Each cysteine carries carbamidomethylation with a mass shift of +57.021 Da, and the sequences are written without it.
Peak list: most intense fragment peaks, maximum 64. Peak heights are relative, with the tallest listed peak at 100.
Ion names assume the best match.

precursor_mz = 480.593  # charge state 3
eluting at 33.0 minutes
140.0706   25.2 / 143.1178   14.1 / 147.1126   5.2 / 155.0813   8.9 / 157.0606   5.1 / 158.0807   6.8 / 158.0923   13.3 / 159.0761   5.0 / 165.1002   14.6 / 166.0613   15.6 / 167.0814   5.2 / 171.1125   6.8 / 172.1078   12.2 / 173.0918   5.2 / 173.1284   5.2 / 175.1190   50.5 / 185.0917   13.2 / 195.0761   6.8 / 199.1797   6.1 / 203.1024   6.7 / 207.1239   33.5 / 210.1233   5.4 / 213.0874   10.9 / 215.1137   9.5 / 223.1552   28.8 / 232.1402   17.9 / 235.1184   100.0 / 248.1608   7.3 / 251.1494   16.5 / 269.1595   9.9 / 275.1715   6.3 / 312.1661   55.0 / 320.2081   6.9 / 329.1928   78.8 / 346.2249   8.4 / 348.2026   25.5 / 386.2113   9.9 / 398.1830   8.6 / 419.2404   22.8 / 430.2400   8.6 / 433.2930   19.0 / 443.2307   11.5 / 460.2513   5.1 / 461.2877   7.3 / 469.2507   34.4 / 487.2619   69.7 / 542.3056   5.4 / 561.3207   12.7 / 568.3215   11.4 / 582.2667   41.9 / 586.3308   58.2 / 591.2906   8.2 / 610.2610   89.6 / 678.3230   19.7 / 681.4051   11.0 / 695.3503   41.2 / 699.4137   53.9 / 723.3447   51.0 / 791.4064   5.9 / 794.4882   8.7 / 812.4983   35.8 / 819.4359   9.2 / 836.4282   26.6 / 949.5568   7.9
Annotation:
155.08 → int PG
158.09 → y1-NH3
159.08 → int GT
165.10 → y3++
175.12 → y1
203.10 → a2
207.12 → int PH-CO
213.09 → b2-H2O
215.11 → y2-NH3
223.16 → int HI-CO
232.14 → y2
235.12 → int PH
251.15 → int HI
312.17 → y3-NH3
329.19 → y3
348.20 → int PHI
398.18 → int YPH
430.24 → y4
461.29 → int PHII
469.25 → y5-H2O
487.26 → y5
568.32 → y6-H2O
586.33 → y6
610.26 → b5-H2O
681.41 → y7-H2O
699.41 → y7
723.34 → b6-H2O
794.49 → y8-H2O
812.50 → y8
836.43 → b7-H2O
949.56 → y9
Match: ETYPHIIVGTPGR (almost certain, 99%)
Modifications: none
Monoisotopic mass: 1438.7569 Da
Bonds covered: 9 of 12
Taxon: Madurella mycetomatis
Precursor neutral mass: 1438.757 Da
Residues whose order the peaks leave open: E1-P4

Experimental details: The sample was obtained from Madurella mycetomatis. Recorded for this sample: strain: MM55; material: mycelia; treatment: iron limitation; time: 7 days; medium: iron-deplete yeast nitrogen base with glucose and glutamine, pH 6.5; extract: SDS lysate, FASP tryptic digest. The enzyme used for digestion was trypsin. Acquired on Q Exactive with HCD.